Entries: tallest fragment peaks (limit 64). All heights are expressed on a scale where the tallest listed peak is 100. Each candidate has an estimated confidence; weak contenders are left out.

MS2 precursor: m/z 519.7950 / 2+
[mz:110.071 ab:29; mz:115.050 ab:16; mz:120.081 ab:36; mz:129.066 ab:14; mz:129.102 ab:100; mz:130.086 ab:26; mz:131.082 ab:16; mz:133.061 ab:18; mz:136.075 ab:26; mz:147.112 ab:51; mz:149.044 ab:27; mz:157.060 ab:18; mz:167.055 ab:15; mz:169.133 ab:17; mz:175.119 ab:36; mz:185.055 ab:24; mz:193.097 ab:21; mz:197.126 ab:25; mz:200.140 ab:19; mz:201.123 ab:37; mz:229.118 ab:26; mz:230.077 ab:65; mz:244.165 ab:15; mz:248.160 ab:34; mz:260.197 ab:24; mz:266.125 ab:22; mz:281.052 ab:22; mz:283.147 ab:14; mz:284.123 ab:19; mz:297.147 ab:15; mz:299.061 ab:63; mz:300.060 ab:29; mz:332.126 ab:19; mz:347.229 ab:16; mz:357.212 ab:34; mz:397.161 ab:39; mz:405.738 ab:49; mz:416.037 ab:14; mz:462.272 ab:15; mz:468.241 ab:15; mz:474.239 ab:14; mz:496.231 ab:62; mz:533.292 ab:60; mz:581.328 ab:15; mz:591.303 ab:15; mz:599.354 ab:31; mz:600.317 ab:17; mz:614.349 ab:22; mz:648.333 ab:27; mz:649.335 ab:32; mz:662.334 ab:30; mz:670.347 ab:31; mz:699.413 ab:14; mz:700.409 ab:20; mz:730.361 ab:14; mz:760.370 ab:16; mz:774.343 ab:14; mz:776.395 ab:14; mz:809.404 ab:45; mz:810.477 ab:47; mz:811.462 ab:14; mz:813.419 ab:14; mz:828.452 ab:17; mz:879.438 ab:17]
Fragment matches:
- y1-H2O, 129.102
- y1, 147.112
- y8++, 405.738
- y8, 810.477
- a2, 201.123
- y7++, 357.212
- y1-NH3, 130.086
- b2, 229.118
- y6, 614.349
- y2, 244.165
Peptide: VEPVEVAAPK
Reliability: firm, 99%
Modifications: none | Elemental formula: C47H79N11O15 | Precursor error: -0.3 ppm | Explained intensity: 24% | Cleavages seen: 5 of 9 | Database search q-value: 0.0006
Likely also present: AGHMVPADQGEMALK (3+), giving b2 129.066, y2 260.197, b3 266.125, b4 397.161, y4 462.272, b5 496.231, y6 648.333, y7 776.395

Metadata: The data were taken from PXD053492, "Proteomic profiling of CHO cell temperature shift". The sample was taken from Cricetulus griseus. Sample conditions: strain: CHO-K1 (monoclonal antibody producing); material: cells; medium: SFM-II; treatment: temperature shift to 31 °C. Protease for the digest: trypsin. Instrument: Orbitrap Eclipse (fragmentation by HCD).